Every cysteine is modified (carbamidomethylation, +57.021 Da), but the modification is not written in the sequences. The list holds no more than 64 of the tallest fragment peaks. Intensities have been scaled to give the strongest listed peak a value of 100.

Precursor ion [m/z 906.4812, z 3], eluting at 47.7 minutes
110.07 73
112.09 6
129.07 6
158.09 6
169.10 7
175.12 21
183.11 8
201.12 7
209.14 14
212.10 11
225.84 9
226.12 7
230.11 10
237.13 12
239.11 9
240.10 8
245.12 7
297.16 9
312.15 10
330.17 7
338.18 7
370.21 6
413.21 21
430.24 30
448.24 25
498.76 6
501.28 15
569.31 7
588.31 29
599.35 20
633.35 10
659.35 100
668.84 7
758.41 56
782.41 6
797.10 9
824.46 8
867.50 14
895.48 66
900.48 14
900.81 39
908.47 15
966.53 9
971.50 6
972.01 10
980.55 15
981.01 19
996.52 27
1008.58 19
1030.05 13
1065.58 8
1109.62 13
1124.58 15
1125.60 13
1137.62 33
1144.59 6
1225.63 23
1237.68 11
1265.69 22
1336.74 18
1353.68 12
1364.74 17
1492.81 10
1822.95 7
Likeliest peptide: LSEIRPQAIEQVQTQTHVASAPASR - almost certain, 99%
Theoretical neutral mass: 2716.4256 Da
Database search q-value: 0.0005
Protein's organism: Homo sapiens
Measured neutral mass: 2716.422 Da
Cleavage: one end was not made by the enzyme
Assignments:
m/z 175.12: y(1)
m/z 430.24: y(4)
m/z 501.28: y(5)
m/z 588.31: y(6)
m/z 659.35: y(7)
m/z 758.41: y(8)
m/z 895.48: y(9)
m/z 448.24: y(9)(2+)
m/z 996.52: y(10)
m/z 498.76: y(10)(2+)
m/z 1124.58: y(11)
m/z 1225.63: y(12)
m/z 1353.68: y(13)
m/z 201.12: b(2)
m/z 330.17: b(3)
m/z 599.35: b(5)
m/z 824.46: b(7)
m/z 1008.58: b(9)
m/z 1137.62: b(10)
m/z 569.31: b(10)(2+)
m/z 1265.69: b(11)
m/z 633.35: b(11)(2+)
m/z 1364.74: b(12)
m/z 1492.81: b(13)
m/z 1822.95: b(16)
m/z 1030.05: b(18)(2+)
m/z 1065.58: b(19)(2+)
m/z 1144.59: b(21)(2+)
m/z 158.09: y(1)-17
m/z 245.12: y(2)-17
m/z 413.21: y(4)-17
m/z 668.84: y(13)-17(2+)
m/z 183.11: b(2)-18
m/z 312.15: b(3)-18
m/z 971.50: b(17)-18(2+)
m/z 972.01: b(17)-17(2+)
m/z 900.48: p-18(3+)
m/z 900.81: p-17(3+)
m/z 169.10: internal AP
m/z 209.14: internal HV-28
m/z 212.10: internal QT-18
m/z 226.12: internal PQ
m/z 230.11: internal QT
m/z 237.13: internal HV
m/z 239.11: internal TH
m/z 297.16: internal PQA
m/z 338.18: internal THV
m/z 110.07: immonium H
m/z 112.09: immonium R-17

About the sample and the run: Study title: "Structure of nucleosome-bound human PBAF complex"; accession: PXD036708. organism=Homo sapiens. Structural study of the recombinant 13-subunit human PBAF chromatin remodeling complex bound to an in vitro acetylated nucleosome in the ADP-BeF3 state. Cross-linking mass spectrometry of the PBAF-nucleosome complex supported cryo-EM model building; the three runs are repeat injections of one cross-linked sample. The sample: strain: Expi293F; material: purified recombinant PBAF complex bound to acetylated nucleosome; treatment: DSS cross-linking with ADP-BeF3. Protease: trypsin. These are HCD spectra acquired on Q Exactive.